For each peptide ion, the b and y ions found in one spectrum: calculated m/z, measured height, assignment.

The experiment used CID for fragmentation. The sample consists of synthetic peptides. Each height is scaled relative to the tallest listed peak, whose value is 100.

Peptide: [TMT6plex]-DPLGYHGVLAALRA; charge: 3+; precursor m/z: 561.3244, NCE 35
246.156   2 [y2]
345.197   37 [b1]
357.237   1 [y7 2+]
359.240   4 [y3]
385.748   4 [y8 2+]
430.277   15 [y4]
442.250   22 [b2]
454.277   39 [y9 2+]
456.742   57 [b6 2+]
485.253   100 [b7 2+]
501.314   40 [y5]
534.787   51 [b8 2+]
535.809   43 [y10 2+]
564.320   2 [y11 2+]
591.329   36 [b9 2+]
612.355   19 [b4]
614.398   69 [y6]
620.862   3 [y12 2+]
626.848   21 [b10 2+]
662.367   17 [b11 2+]
669.388   73 [y13 2+]
713.467   27 [y7]
718.909   6 [b12 2+]
770.488   80 [y8]
775.419   68 [b5]
796.959   2 [b13 2+]
907.547   7 [y9]

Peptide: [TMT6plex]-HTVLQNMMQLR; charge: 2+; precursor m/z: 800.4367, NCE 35
288.203   5 [y2]
339.675   16 [y5 2+]
367.229   39 [b1]
396.696   2 [y6 2+]
404.748   7 [b5 2+]
416.262   6 [y3]
461.769   30 [b6 2+]
468.277   33 [b2]
527.289   29 [b7 2+]
547.302   12 [y4]
566.802   4 [y9 2+]
567.345   33 [b3]
592.810   8 [b8 2+]
617.326   2 [y10 2+]
656.839   8 [b9 2+]
678.343   16 [y5]
680.429   42 [b4]
713.381   14 [b10 2+]
792.385   96 [y6]
808.488   12 [b5]
920.444   43 [y7]
922.531   21 [b6]
1033.528   79 [y8]
1053.571   19 [b7]
1132.597   49 [y9]
1184.612   18 [b8]
1233.644   100 [y10]
1312.670   16 [b9]
1425.754   24 [b10]

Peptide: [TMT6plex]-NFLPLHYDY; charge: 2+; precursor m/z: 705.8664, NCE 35
344.213   1 [b1]
460.171   3 [y3]
476.284   52 [b6 2+]
491.282   6 [b2]
557.816   25 [b7 2+]
597.230   16 [y4]
604.366   38 [b3]
615.329   100 [b8 2+]
807.367   20 [y6]
814.502   56 [b5]
920.451   1 [y7]
951.561   15 [b6]

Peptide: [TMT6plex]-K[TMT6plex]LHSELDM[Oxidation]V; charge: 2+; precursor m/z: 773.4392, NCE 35
462.805   3 [b4 2+]
493.233   1 [y4]
527.326   15 [b5 2+]
583.869   16 [b6 2+]
587.428   11 [b1]
622.275   1 [y5]
641.382   100 [b7 2+]
700.512   13 [b2]
709.307   7 [y6]
714.900   38 [b8 2+]
837.571   6 [b3]
846.366   3 [y7]
924.603   2 [b4]
959.450   3 [y8]
1053.646   2 [b5]
1166.730   1 [b6]
1281.757   2 [b7]

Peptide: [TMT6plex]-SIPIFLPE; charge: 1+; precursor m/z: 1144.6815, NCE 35
358.197   2 [y3]
430.286   11 [b2]
640.423   10 [b4]
715.403   5 [y6]
787.492   39 [b5]
828.487   1 [y7]
900.576   100 [b6]
997.628   2 [b7]

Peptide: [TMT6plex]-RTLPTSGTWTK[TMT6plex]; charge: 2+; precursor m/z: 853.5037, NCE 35
376.276   12 [y1]
386.271   6 [b1]
443.271   2 [b6 2+]
471.782   1 [b7 2+]
477.323   8 [y2]
487.319   2 [b2]
600.403   7 [b3]
663.403   7 [y3]
764.450   3 [y4]
798.503   2 [b5]
821.472   100 [y5]
908.504   4 [y6]
942.557   4 [b7]
1009.552   2 [y7]
1043.605   3 [b8]
1106.604   24 [y8]
1219.688   7 [y9]
1229.684   4 [b9]
1320.736   12 [y10]
1330.732   5 [b10]

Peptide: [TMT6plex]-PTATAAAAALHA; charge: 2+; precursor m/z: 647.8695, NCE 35
227.114   19 [y2]
340.198   6 [y3]
411.235   4 [y4]
482.272   4 [y5]
553.309   5 [y6]
600.355   5 [b4]
603.346   100 [b11 2+]
624.346   7 [y7]
671.393   4 [b5]
695.383   1 [y8]
742.430   8 [b6]
813.467   11 [b7]
884.504   14 [b8]
955.541   37 [b9]
1068.625   83 [b10]

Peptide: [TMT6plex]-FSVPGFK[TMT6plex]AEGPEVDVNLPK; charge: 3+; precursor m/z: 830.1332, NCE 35
244.166   7 [y2]
343.198   7 [y6 2+]
357.250   3 [y3]
377.239   7 [b1]
457.253   4 [y8 2+]
464.271   9 [b2]
471.293   5 [y4]
505.779   3 [y9 2+]
534.290   2 [y10 2+]
563.339   22 [b3]
570.361   24 [y5]
598.812   2 [y11 2+]
611.373   11 [b7 2+]
634.330   2 [y12 2+]
646.892   15 [b8 2+]
660.392   8 [b4]
685.388   8 [y6]
711.413   38 [b9 2+]
717.413   6 [b5]
739.924   3 [b10 2+]
784.456   12 [y7]
788.450   9 [b11 2+]
812.959   11 [y13 2+]
852.972   11 [b12 2+]
864.482   2 [b6]
886.493   4 [y14 2+]
902.506   18 [b13 2+]
913.499   1 [y8]
915.004   3 [y15 2+]
960.019   100 [b14 2+]
963.530   21 [y16 2+]
1009.554   28 [b15 2+]
1010.552   10 [y9]
1013.065   3 [y17 2+]
1056.581   11 [y18 2+]
1066.575   91 [b16 2+]
1067.573   39 [y10]
1123.117   99 [b17 2+]
1171.643   2 [b18 2+]
1196.616   2 [y11]
1221.740   1 [b7]
1267.653   3 [y12]
1292.777   2 [b8]
1421.819   2 [b9]

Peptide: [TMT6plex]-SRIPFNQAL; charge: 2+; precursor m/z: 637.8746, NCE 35
203.139   1 [y2]
317.202   1 [b1]
415.758   3 [b5 2+]
445.241   1 [y4]
472.779   16 [b6 2+]
473.303   22 [b2]
536.809   65 [b7 2+]
572.327   100 [b8 2+]
586.387   12 [b3]
689.362   11 [y6]
802.446   6 [y7]
830.509   5 [b5]
944.552   8 [b6]
958.547   2 [y8]
1072.610   4 [b7]
1143.647   1 [b8]

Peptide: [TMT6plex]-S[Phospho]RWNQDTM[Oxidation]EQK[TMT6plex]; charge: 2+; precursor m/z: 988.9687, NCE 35
376.276   10 [y1]
397.169   1 [b1]
504.334   27 [y2]
553.270   2 [b2]
633.377   6 [y3]
737.305   1 [b9 2+]
739.349   3 [b3]
780.412   6 [y4]
790.888   16 [y10 2+]
801.334   5 [b10 2+]
853.392   10 [b4]
881.460   100 [y5]
996.487   7 [y6]
1096.477   41 [b6]
1124.546   5 [y7]
1238.588   5 [y8]
1424.668   7 [y9]
1473.603   7 [b9]
1580.769   3 [y10]
1601.662   4 [b10]

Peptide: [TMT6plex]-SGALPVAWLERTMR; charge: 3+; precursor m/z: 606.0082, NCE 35
175.119   5 [y1]
282.158   24 [y4 2+]
306.159   3 [y2]
317.202   4 [b1]
346.679   1 [y5 2+]
374.224   4 [b2]
403.221   4 [y6 2+]
407.207   11 [y3]
445.261   29 [b3]
496.261   8 [y7 2+]
531.779   8 [y8 2+]
558.345   100 [b4]
563.308   8 [y4]
581.313   4 [y9 2+]
629.840   14 [y10 2+]
655.398   3 [b5]
686.382   8 [y11 2+]
692.351   7 [y5]
705.409   18 [b11 2+]
721.900   4 [y12 2+]
750.411   24 [y13 2+]
754.466   28 [b6]
755.933   29 [b12 2+]
805.435   5 [y6]
821.453   68 [b13 2+]
825.503   42 [b7]
991.514   3 [y7]
1011.582   5 [b8]
1062.551   3 [y8]
1124.667   3 [b9]
1253.709   9 [b10]
1258.672   1 [y10]